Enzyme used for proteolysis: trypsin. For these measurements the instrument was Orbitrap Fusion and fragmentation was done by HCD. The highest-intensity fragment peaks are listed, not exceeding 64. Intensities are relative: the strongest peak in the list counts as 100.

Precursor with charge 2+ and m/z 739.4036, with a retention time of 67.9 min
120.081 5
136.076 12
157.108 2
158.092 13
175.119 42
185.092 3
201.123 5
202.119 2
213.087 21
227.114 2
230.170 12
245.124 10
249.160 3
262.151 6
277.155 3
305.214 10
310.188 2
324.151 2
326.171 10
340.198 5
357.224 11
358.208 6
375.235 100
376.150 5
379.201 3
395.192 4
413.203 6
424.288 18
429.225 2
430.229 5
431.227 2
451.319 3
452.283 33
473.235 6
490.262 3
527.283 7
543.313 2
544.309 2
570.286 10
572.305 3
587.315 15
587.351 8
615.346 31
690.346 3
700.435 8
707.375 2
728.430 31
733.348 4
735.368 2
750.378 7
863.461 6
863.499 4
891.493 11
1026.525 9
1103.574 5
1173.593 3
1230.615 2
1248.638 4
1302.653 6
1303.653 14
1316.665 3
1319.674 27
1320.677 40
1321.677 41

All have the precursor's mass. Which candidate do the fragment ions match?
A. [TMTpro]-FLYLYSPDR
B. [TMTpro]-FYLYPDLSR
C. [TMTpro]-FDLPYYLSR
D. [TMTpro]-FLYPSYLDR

B = [TMTpro]-FYLYPDLSR. The counts of b and y ions that match are 5 for A, 13 for B, 6 for C and 5 for D.

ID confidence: 0.99
Ion assignments: [(175.119, "y1"), (262.151, "y2"), (375.235, "y3"), (490.262, "y4"), (587.315, "y5"), (750.378, "y6"), (863.461, "y7"), (1026.525, "y8"), (452.283, "b1"), (615.346, "b2"), (728.430, "b3"), (891.493, "b4"), (1103.574, "b6"), (157.108, "y1-H2O"), (158.092, "y1-NH3"), (245.124, "y2-NH3"), (357.224, "y3-H2O"), (358.208, "y3-NH3"), (473.235, "y4-NH3"), (570.286, "y5-NH3"), (733.348, "y6-NH3"), (424.288, "a1"), (587.351, "a2"), (700.435, "a3"), (863.499, "a4"), (185.092, "int. PD-CO"), (201.123, "int. LS"), (213.087, "int. PD"), (249.160, "int. YL-CO"), (277.155, "int. YL"), (326.171, "int. PDL"), (376.150, "int. YPD"), (413.203, "int. PDLS"), (120.081, "F immonium"), (136.076, "Y immonium"), (305.214, "tag ion")]